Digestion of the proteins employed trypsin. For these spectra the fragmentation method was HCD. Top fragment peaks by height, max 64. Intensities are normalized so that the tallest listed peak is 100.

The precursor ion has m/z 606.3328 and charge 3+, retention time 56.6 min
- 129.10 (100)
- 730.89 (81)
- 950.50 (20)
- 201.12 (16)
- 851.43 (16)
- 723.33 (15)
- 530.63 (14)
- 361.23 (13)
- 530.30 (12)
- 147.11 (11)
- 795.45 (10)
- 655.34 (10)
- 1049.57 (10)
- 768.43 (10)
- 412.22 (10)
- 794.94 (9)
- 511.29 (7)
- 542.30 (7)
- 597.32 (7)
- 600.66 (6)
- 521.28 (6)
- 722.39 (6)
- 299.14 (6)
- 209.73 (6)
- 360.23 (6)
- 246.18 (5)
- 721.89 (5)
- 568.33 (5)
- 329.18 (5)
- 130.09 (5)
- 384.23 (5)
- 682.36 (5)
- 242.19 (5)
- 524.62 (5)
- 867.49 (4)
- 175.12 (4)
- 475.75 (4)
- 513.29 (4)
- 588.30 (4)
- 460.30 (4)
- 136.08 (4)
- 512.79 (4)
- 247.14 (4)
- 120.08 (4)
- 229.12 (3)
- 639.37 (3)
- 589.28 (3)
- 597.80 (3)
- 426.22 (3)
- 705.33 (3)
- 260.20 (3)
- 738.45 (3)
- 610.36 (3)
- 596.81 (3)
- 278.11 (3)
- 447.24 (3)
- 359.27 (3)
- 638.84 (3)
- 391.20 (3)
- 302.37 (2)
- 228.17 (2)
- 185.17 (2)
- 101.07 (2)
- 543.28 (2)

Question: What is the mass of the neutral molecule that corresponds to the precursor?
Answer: By the relation M = (m/z − 1.00728) × 3, M is 1815.977 Da.

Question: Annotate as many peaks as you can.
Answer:
ion	m/z
y1-H2O	129.10
y1-NH3	130.09
y1	147.11
a2	201.12
VK internal	228.17
b2	229.12
y2-H2O	242.19
y2	260.20
PSN internal	299.14
PSNI internal	412.22
y7^2	426.22
y8^2	475.75
PSNIV internal	511.29
y4	521.28
y14^3	530.30
y14^3 13C	530.63
precursor-NH3^3	600.66
PSNIVV internal	610.36
y11^2	638.84
b6	655.34
y12^2	682.36
y6-H2O	705.33
y13-H2O^2	721.89
y13-NH3^2	722.39
y6	723.33
y13^2	730.89
b7	768.43
y14^2	794.94
y14^2 13C	795.45
y7	851.43
b8	867.49
y8	950.50
y9	1049.57

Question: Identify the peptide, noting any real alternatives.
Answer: DLKPSNIVVKSDC[+57.0215]TLK
How sure: almost certain